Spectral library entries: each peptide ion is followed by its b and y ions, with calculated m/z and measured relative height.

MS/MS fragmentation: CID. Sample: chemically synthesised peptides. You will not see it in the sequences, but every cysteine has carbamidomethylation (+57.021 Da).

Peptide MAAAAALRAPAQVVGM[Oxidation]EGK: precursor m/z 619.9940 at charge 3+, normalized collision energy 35
203.085 5 b2
204.134 1 y2
269.121 1 y5 2+
274.122 11 b3
318.655 1 y6 2+
333.177 1 y3
345.159 8 b4
368.189 2 y7 2+
378.713 2 b8 2+
414.231 3 b9 2+
416.196 10 b5
432.218 2 y8 2+
467.737 1 y9 2+
480.212 1 y4
487.233 13 b6
498.276 3 b11 2+
516.263 14 y10 2+
537.234 19 y5
551.782 9 y11 2+
562.306 19 b12 2+
600.317 14 b7
611.840 21 b13 2+
629.832 30 y12 2+
636.302 19 y6
661.374 14 b14 2+
686.374 43 y13 2+
689.885 2 b15 2+
721.893 93 y14 2+
735.371 9 y7
756.419 7 b8
757.411 100 y15 2+
763.403 4 b16 2+
792.930 30 y16 2+
827.456 9 b9
827.924 9 b17 2+
828.448 99 y17 2+
856.435 2 b18 2+
863.429 3 y8
863.967 25 y18 2+
924.508 1 b10
934.466 1 y9
995.545 2 b11
1031.519 2 y10
1102.556 2 y11
1123.604 1 b12
1222.672 1 b13
1321.741 1 b14
1378.762 1 b15

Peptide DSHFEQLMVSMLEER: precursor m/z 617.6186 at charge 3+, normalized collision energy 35
175.119 6 y1
203.066 2 b2
217.106 4 y3 2+
244.100 8 b4 2+
273.648 3 y4 2+
304.162 16 y2
339.168 5 y5 2+
340.125 5 b3
382.684 7 y6 2+
429.193 21 b7 2+
432.218 23 y7 2+
433.204 55 y3
487.194 19 b4
494.713 54 b8 2+
497.738 14 y8 2+
544.247 90 b9 2+
546.288 100 y4
554.280 56 y9 2+
587.763 59 b10 2+
653.284 33 b11 2+
677.329 52 y5
682.831 11 y11 2+
709.826 86 b12 2+
744.295 18 b6
756.365 9 y12 2+
764.361 68 y6
774.347 25 b13 2+
824.895 8 y13 2+
857.379 21 b7
863.429 36 y7
868.411 7 y14 2+
988.419 23 b8
994.470 6 y8
1087.488 10 b9
1174.520 2 b10

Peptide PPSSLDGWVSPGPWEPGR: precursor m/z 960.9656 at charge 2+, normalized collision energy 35
282.145 1 b3
329.193 31 y3
369.177 4 b4
458.236 6 y4
482.261 10 b5
491.741 1 y9 2+
541.275 3 y10 2+
597.288 90 b6
634.315 1 y11 2+
644.315 2 y5
654.309 2 b7
720.339 1 y13 2+
741.368 11 y6
798.389 17 y7
820.397 1 y15 2+
840.389 12 b8
863.913 2 y16 2+
895.442 96 y8
912.439 17 y17 2+
939.457 40 b9
982.474 94 y9
1026.489 23 b10
1081.542 47 y10
1123.542 3 b11
1180.563 3 b12
1267.622 14 y11
1277.616 1 b13
1324.643 100 y12
1439.670 23 y13
1463.695 3 b14
1552.754 3 y14
1592.738 20 b15
1639.786 5 y15
1689.791 1 b16
1726.818 3 y16
1746.812 1 b17
1823.871 1 y17

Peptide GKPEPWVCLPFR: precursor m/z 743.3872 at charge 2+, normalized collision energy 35
283.176 1 b3
322.187 1 y2
348.179 1 b6 2+
396.215 1 y6 2+
412.219 7 b4
419.240 8 y3
489.255 1 y7 2+
509.272 1 b5
532.324 3 y4
534.271 1 b9 2+
537.781 60 y8 2+
602.303 1 y9 2+
650.829 100 y10 2+
656.331 1 b11 2+
692.355 15 y5
695.351 1 b6
714.876 1 y11 2+
791.423 12 y6
794.420 3 b7
954.450 1 b8
977.503 5 y7
1067.534 4 b9
1074.555 91 y8
1164.587 1 b10
1203.598 4 y9
1300.651 27 y10
1311.655 1 b11

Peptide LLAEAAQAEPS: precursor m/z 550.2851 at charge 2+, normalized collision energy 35
203.103 44 y2
227.175 3 b2
298.213 2 b3
332.145 6 y3
403.182 8 y4
427.255 8 b4
498.292 18 b5
531.241 29 y5
569.329 24 b6
602.278 7 y6
673.315 6 y7
697.388 13 b7
768.425 12 b8
802.358 6 y8
873.395 4 y9
897.468 100 b9
986.479 1 y10
994.520 2 b10

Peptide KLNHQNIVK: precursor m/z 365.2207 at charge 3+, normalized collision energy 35
121.597 1 b2 2+
123.594 1 y2 2+
147.113 1 y1
180.136 1 y3 2+
237.158 1 y4 2+
242.186 1 b2
246.181 1 y2
247.148 1 b4 2+
301.187 2 y5 2+
311.177 4 b5 2+
356.229 7 b3
359.265 100 y3
368.198 1 b6 2+
369.716 1 y6 2+
424.741 3 b7 2+
426.738 2 y7 2+
473.308 3 y4
474.275 2 b8 2+
483.280 5 y8 2+
493.288 1 b4
601.367 1 y5
621.347 1 b5
735.390 1 b6
738.426 1 y6

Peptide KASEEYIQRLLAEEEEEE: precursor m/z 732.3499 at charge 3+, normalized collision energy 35
277.103 4 y2
287.171 1 b3
406.146 2 y3
411.206 1 b7 2+
416.214 1 b4
475.235 1 b8 2+
535.188 3 y4
545.257 1 b5
553.285 5 b9 2+
609.828 10 b10 2+
623.794 2 y10 2+
664.231 9 y5
666.370 39 b11 2+
687.823 2 y11 2+
701.888 28 b12 2+
708.320 2 b6
744.365 1 y12 2+
766.409 41 b13 2+
793.273 6 y6
821.404 1 b7
830.931 30 b14 2+
864.310 13 y7
890.418 1 y14 2+
895.452 33 b15 2+
949.463 1 b8
954.939 1 y15 2+
959.973 70 b16 2+
977.395 3 y8
998.455 1 y16 2+
1024.495 100 b17 2+
1090.479 1 y9
1105.564 1 b9
1246.580 1 y10
1331.732 1 b11
1402.769 1 b12
1531.812 1 b13

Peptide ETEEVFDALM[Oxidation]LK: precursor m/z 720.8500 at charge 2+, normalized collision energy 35
231.098 1 b2
260.197 3 y2
360.140 2 b3
407.232 25 y3
427.228 1 y7 2+
476.762 1 y8 2+
489.183 4 b4
520.316 16 y4
541.284 1 y9 2+
588.251 15 b5
591.353 11 y5
605.805 3 y10 2+
656.329 1 y11 2+
706.380 35 y6
735.320 3 b6
850.346 3 b7
853.449 100 y7
921.384 5 b8
952.517 23 y8
1034.468 11 b9
1081.560 8 y9
1181.503 5 b10
1210.602 4 y10
1294.587 5 b11

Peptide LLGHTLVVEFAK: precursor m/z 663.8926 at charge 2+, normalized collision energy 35
218.150 4 y2
227.175 7 b2
284.197 1 b3
318.197 1 b6 2+
365.218 20 y3
403.245 2 y7 2+
417.266 1 b8 2+
421.256 15 b4
481.787 11 b9 2+
494.261 19 y4
522.298 56 y9 2+
522.303 56 b5
550.809 100 y10 2+
555.321 3 b10 2+
593.329 25 y5
607.351 40 y11 2+
635.388 15 b6
692.398 31 y6
734.456 14 b7
805.482 56 y7
833.524 13 b8
906.529 82 y8
962.567 18 b9
1043.588 7 y9
1100.610 38 y10
1109.635 9 b10
1180.672 12 b11
1213.694 1 y11